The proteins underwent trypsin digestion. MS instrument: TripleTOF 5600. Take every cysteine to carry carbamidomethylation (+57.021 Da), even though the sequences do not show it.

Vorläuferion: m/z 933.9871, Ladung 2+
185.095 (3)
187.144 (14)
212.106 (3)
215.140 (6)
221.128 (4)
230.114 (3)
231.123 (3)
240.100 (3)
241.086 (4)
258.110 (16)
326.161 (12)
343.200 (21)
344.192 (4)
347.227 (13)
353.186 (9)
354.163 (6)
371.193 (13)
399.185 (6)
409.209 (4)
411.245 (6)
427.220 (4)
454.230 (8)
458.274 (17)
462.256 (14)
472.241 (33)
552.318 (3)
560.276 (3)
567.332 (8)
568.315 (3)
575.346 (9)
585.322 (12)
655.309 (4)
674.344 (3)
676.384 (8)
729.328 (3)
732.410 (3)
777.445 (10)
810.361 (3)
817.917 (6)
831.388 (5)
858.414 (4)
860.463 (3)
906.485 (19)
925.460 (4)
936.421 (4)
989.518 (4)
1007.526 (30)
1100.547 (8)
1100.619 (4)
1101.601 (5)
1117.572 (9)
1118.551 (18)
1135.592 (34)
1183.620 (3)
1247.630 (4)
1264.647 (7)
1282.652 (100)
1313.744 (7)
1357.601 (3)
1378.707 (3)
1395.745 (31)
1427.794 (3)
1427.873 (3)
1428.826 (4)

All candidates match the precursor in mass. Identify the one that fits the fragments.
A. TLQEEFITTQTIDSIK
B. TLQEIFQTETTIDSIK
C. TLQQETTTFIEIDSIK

Option B, TLQEIFQTETTIDSIK.

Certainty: 99%
Peak identities:
347.23: y3
462.26: y4
575.35: y5
676.38: y6
777.45: y7
906.49: y8
1007.53: y9
1135.59: y10
1282.65: y11
1395.75: y12
215.14: b2
343.20: b3
472.24: b4
585.32: b5
860.46: b7
989.52: y9-H2O
1117.57: y10-H2O
1118.55: y10-NH3
1264.65: y11-H2O
1378.71: y12-NH3
817.92: y14-H2O++
454.23: b4-H2O
187.14: a2
925.46: p-NH3++
212.11: int QT-H2O
230.11: int QT
240.10: int QE-H2O
258.11: int QE
353.19: int LQE-H2O
371.19: int LQE